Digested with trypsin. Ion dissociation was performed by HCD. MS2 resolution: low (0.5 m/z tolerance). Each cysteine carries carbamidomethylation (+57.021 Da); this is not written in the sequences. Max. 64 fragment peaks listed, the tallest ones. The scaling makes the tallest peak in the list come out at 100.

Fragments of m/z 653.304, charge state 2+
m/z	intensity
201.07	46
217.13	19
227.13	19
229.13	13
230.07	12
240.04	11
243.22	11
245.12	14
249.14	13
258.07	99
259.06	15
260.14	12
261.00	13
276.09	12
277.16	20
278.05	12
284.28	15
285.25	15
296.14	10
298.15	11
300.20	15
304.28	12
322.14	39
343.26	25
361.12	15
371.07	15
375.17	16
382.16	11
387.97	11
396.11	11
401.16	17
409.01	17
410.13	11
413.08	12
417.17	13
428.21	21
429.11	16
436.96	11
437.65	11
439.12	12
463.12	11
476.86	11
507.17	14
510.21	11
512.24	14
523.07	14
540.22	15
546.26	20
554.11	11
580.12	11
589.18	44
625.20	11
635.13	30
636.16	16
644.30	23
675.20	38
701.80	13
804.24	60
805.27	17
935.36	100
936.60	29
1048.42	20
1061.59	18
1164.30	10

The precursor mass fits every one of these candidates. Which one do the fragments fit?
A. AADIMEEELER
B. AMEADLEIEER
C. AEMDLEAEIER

Answer: A (AADIMEEELER).

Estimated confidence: 0.99
Matched peaks:
- y3, 417.17
- y4, 546.26
- y5, 675.20
- y6, 804.24
- y7, 935.36
- y8, 1048.42
- b3, 258.07
- b4, 371.07
- b3-18, 240.04
- parent-18(2+), 644.30
- y6 M+1, 805.27